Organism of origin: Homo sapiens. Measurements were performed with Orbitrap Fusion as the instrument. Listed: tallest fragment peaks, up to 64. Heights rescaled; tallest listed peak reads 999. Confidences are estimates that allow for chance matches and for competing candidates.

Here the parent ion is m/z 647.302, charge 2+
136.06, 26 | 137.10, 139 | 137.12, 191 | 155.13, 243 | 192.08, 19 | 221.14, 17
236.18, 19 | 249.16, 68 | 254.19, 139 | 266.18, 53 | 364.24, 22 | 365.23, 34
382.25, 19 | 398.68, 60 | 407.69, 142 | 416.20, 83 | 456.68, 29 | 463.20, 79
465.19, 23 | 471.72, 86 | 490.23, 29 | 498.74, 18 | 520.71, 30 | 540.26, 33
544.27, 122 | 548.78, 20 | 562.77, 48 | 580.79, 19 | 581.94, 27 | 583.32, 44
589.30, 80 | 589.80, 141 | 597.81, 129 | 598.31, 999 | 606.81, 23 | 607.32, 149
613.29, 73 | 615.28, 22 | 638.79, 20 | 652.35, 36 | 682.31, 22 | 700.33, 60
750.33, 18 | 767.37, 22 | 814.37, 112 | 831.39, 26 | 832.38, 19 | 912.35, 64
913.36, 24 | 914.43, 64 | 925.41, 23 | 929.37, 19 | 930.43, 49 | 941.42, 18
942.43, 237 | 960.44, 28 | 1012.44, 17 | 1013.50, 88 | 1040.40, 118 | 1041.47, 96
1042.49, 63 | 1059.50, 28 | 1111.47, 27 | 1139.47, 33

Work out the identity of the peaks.
155.13 is y1 +K(+8), 254.19 is y2 +V, 382.25 is y3 +Q, 583.32 is y5 +SN, 750.33 is y6 +S(ph), 266.18 is b2 +VR(+10), 544.27 is b4 +YD, 912.35 is b7 +S(ph)SN, 456.68 is b7++, 1040.40 is b8 +Q, 520.71 is b8++, 1139.47 is b9 +V, 137.12 is y1-H2O, 236.18 is y2-H2O, 364.24 is y3-H2O, 365.23 is y3-NH3, 652.35 is y6-H3PO4, 767.37 is y7-H3PO4, 930.43 is y8-H3PO4, 548.78 is y9-H3PO4++, 249.16 is b2-NH3, 613.29 is b5-H3PO4, 700.33 is b6-H3PO4, 814.37 is b7-H3PO4, 407.69 is b7-H3PO4++, 942.43 is b8-H3PO4, 471.72 is b8-H3PO4++, 1111.47 is a9, 598.31 is precursor-H3PO4++, 638.79 is precursor-NH3++, 913.36 is b7 13C

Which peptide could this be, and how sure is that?
#1 VR(+10)YDS(ph)SNQVK(+8) (prob. 95%)

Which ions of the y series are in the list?
y1, y2, y3, y5 and y6.

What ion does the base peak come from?
m/z 598.31 is labelled precursor-H3PO4++, which refers to the whole peptide after loss of phosphoric acid.

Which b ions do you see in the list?
b2, b4, b7, b8 and b9.

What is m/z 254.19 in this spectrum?
Identity of m/z 254.19: y2 - the last 2 residues (VK), charge 1+.